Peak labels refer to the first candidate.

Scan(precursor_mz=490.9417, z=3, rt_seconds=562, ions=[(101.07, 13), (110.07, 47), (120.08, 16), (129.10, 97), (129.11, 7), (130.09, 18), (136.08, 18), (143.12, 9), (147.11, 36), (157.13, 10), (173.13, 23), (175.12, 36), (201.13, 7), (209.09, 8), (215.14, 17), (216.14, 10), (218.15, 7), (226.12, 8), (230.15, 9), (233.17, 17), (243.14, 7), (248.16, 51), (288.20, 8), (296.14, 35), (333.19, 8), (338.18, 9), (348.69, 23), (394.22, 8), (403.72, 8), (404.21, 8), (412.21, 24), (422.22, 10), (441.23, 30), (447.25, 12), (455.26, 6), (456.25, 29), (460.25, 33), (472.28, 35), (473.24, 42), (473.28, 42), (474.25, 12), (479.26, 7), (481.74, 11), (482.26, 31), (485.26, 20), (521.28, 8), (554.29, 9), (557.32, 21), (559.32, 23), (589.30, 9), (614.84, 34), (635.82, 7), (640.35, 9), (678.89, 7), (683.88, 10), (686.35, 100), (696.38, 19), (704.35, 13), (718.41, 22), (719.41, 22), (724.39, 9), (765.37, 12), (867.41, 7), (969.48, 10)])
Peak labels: imm. Q at 101.07, y1-H2O at 129.10, imm. R at 129.11, y1-NH3 at 130.09, y1 at 147.11, b2-NH3 at 226.12, precursor-NH3+++ at 485.26, y9++ at 557.32, y10++ at 614.84, y11++ at 678.89, b6-NH3 at 724.39
Sequences that fit: {"NKDINRENVQIK": "90%"}
Formula: C61H107N21O21; Calculated monoisotopic mass: 1469.7950 Da; Precursor mass error: +5.6 ppm; Intensity explained: 21%; Bonds covered: 4 of 11; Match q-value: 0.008; Protein match: Proteasome-activating nucleotidase (pan, Q6LWR0); Residues: 41-52; Organism: Methanococcus maripaludis; Residues the ladder does not order: I4-I11
Likely interfering peptide: VGQHVGLDR, 2+, precursor 490.77. Ions: y1 at 175.12, b4 at 422.22, y4 at 460.25, b5 at 521.28, y5 at 559.32, y6 at 696.38

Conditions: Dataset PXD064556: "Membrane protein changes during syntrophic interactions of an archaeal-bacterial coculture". Species listed for the study: Nitratidesulfovibrio vulgaris str. Hildenborough and Methanococcus maripaludis S2. Sample details: material: whole cells; medium: CCMA medium, anaerobic, 37 °C; time: stationary phase. Proteolysis: trypsin. Mass spectrometer: Orbitrap Exploris 480. Fragmentation method: HCD.